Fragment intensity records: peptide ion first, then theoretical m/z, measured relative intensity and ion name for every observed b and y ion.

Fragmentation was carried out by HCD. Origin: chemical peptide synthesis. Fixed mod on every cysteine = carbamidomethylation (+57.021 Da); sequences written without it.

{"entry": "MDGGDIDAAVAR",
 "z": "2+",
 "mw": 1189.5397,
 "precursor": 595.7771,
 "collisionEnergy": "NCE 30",
 "mz": [175.119, 246.156, 247.075, 304.096, 345.224, 361.118, 416.262, 476.145, 487.299, 602.326, 715.410, 830.437, 887.458, 944.480, 1059.506],
 "intensity": [17, 12, 44, 11, 11, 3, 18, 18, 42, 100, 44, 25, 16, 80, 61],
 "assignment": ["y1", "y2", "b2", "b3", "y3", "b4", "y4", "b5", "y5", "y6", "y7", "y8", "y9", "y10", "y11"]}

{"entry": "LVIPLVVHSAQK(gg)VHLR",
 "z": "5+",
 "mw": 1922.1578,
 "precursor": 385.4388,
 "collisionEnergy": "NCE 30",
 "mz": [175.119, 213.135, 213.160, 262.669, 288.203, 326.244, 383.738, 397.223, 423.297, 425.262, 430.246, 447.767, 463.269, 483.286, 500.963, 524.330, 526.802, 533.314, 595.331, 644.865, 694.399, 750.942, 766.468, 894.527, 965.564, 1052.596],
 "intensity": [26, 13, 96, 4, 30, 35, 10, 100, 25, 77, 24, 6, 21, 12, 7, 36, 52, 4, 75, 19, 11, 8, 28, 14, 16, 29],
 "assignment": ["y1", "y3++", "b2", "y4++", "y2", "b3", "y5++", "y9+++", "b4", "y3", "y10+++", "y6++", "y11+++", "y7++", "y12+++", "y4", "y8++", "y13+++", "y9++", "y10++", "y11++", "y12++", "y5", "y6", "y7", "y8"]}

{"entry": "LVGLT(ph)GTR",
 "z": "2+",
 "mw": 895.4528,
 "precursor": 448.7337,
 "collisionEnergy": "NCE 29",
 "mz": [175.119, 213.160, 270.181, 333.188, 342.657, 392.192, 514.202, 627.286, 684.308, 783.376],
 "intensity": [8, 31, 10, 24, 3, 16, 5, 2, 100, 18],
 "assignment": ["y1", "b2", "b3", "y3", "y6++", "y7++", "y4", "y5", "y6", "y7"]}

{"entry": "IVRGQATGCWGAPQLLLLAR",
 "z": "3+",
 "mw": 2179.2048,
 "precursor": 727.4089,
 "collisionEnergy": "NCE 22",
 "mz": [175.119, 213.160, 246.156, 359.240, 369.261, 462.305, 472.243, 472.324, 497.824, 526.335, 554.341, 565.282, 585.408, 593.793, 619.374, 625.378, 629.311, 677.838, 698.492, 699.390, 726.426, 727.900, 741.867, 778.424, 783.447, 798.409, 826.551, 854.951, 911.493, 923.604, 943.478, 968.035, 984.533, 994.641, 1051.662, 1129.557, 1186.579, 1237.742, 1257.616],
 "intensity": [3, 1, 6, 8, 1, 95, 4, 9, 7, 1, 2, 9, 10, 27, 8, 4, 37, 2, 9, 2, 4, 29, 4, 1, 5, 7, 5, 5, 4, 100, 14, 1, 2, 7, 20, 4, 4, 4, 31],
 "assignment": ["y1", "b2", "y2", "y3", "b3", "y8++", "b9++", "y4", "y9++", "y10++", "b5", "b10++", "y5", "b11++", "y11++", "b6", "b12++", "b13++", "y6", "y12++", "b7", "y13++", "b14++", "y14++", "b8", "b15++", "y7", "b16++", "b17++", "y8", "b9", "b18++", "y18++", "y9", "y10", "b10", "b11", "y11", "b12"]}

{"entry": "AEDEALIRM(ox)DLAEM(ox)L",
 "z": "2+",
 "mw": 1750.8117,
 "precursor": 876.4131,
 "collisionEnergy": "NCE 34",
 "mz": [132.102, 201.087, 279.137, 316.114, 408.180, 445.157, 479.217, 516.194, 523.253, 580.766, 629.278, 637.308, 672.827, 742.362, 898.463, 1010.465, 1045.498, 1123.549, 1160.525, 1236.633, 1273.609, 1307.670, 1344.646, 1473.689],
 "intensity": [5, 64, 100, 87, 9, 19, 6, 21, 2, 12, 16, 4, 1, 6, 15, 10, 3, 7, 41, 6, 20, 2, 18, 17],
 "assignment": ["y1", "b2", "y2", "b3", "y3", "b4", "y4", "b5", "b9++", "b10++", "b6", "b11++", "b12++", "b7", "b8", "y8", "b9", "y9", "b10", "y10", "b11", "y11", "b12", "b13"]}

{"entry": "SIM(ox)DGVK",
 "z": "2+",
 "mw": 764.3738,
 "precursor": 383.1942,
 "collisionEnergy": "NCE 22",
 "mz": [147.113, 201.123, 283.136, 303.203, 339.678, 348.159, 418.230, 565.265, 678.349],
 "intensity": [5, 21, 2, 6, 11, 2, 9, 100, 4],
 "assignment": ["y1", "b2", "y5++", "y3", "y6++", "b3", "y4", "y5", "y6"]}

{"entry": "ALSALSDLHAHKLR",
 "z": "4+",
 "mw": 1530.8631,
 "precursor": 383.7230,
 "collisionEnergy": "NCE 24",
 "mz": [175.119, 185.128, 272.160, 288.203, 292.184, 312.701, 359.537, 381.230, 397.232, 416.298, 420.911, 437.772, 449.921, 487.616, 490.264, 495.286, 538.802, 553.357, 595.344, 624.394, 630.862, 674.378, 761.453],
 "intensity": [4, 17, 5, 2, 5, 2, 3, 9, 17, 2, 4, 16, 11, 1, 3, 16, 94, 5, 100, 6, 17, 5, 3],
 "assignment": ["y1", "b2", "b3", "y2", "y7+++", "y5++", "y9+++", "y6++", "y10+++", "y3", "y11+++", "y7++", "y12+++", "y13+++", "b10++", "y8++", "y9++", "y4", "y10++", "y5", "y11++", "y12++", "y6"]}

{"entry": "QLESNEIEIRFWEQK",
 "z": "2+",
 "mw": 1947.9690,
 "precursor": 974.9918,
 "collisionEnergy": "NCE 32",
 "mz": [147.113, 242.150, 275.171, 371.193, 404.214, 590.293, 737.362, 789.899, 814.394, 854.420, 893.463, 901.939, 910.963, 1006.547, 1135.589, 1212.622, 1248.674, 1359.690, 1377.716, 1491.759, 1545.770, 1578.791, 1674.812, 1707.834],
 "intensity": [35, 65, 71, 59, 24, 18, 18, 29, 12, 29, 88, 18, 12, 53, 100, 12, 65, 18, 35, 24, 12, 65, 18, 53],
 "assignment": ["y1", "b2", "y2", "b3", "y3", "y4", "y5", "y12++", "b7", "y13++", "y6", "b14++", "y14++", "y7", "y8", "b10", "y9", "b11", "y10", "y11", "b12", "y12", "b13", "y13"]}

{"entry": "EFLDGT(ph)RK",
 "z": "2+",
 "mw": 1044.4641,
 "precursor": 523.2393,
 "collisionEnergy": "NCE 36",
 "mz": [147.113, 277.118, 303.214, 656.276, 769.360],
 "intensity": [24, 100, 29, 32, 29],
 "assignment": ["y1", "b2", "y2", "y5", "y6"]}

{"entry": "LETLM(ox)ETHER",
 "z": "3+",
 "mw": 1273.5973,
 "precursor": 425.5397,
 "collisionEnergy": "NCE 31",
 "mz": [175.119, 243.134, 304.162, 409.677, 441.220, 466.219, 516.743, 542.268, 581.264, 671.311, 818.346, 931.430],
 "intensity": [48, 45, 23, 66, 35, 61, 60, 61, 17, 100, 86, 15],
 "assignment": ["y1", "b2", "y2", "y6++", "y3", "y7++", "y8++", "y4", "y9++", "y5", "y6", "y7"]}

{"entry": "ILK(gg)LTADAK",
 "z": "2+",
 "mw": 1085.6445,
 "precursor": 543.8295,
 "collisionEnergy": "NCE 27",
 "mz": [147.113, 218.150, 227.175, 333.177, 404.214, 430.745, 469.313, 487.287, 505.262, 582.397, 618.346, 683.445, 754.482, 860.484, 869.509, 940.546, 973.568],
 "intensity": [9, 35, 27, 5, 9, 35, 38, 60, 28, 10, 69, 4, 5, 100, 14, 4, 23],
 "assignment": ["y1", "y2", "b2", "y3", "y4", "y7++", "b3", "y8++", "y5", "b4", "y6", "b5", "b6", "y7", "b7", "b8", "y8"]}

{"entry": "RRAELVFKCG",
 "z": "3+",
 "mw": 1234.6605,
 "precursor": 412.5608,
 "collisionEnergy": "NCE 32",
 "mz": [157.108, 236.070, 257.148, 313.690, 363.224, 364.165, 384.247, 436.759, 500.806, 511.233, 513.289, 626.373, 725.442, 872.510],
 "intensity": [3, 52, 20, 16, 50, 5, 1, 54, 100, 5, 1, 4, 9, 4],
 "assignment": ["b2++", "y2", "b4++", "b5++", "b6++", "y3", "b3", "b7++", "b8++", "y4", "b4", "b5", "b6", "b7"]}

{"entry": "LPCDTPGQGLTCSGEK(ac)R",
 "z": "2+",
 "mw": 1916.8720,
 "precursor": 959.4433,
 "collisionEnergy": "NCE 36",
 "mz": [175.119, 211.144, 345.224, 371.175, 486.202, 531.289, 587.249, 666.322, 778.351, 879.399, 992.483, 1049.504, 1177.563, 1234.584, 1331.637, 1432.685, 1547.712, 1707.743],
 "intensity": [31, 7, 25, 4, 5, 5, 6, 17, 15, 24, 5, 38, 6, 19, 100, 15, 5, 5],
 "assignment": ["y1", "b2", "y2", "b3", "b4", "y4", "b5", "y12++", "y6", "y7", "y8", "y9", "y10", "y11", "y12", "y13", "y14", "y15"]}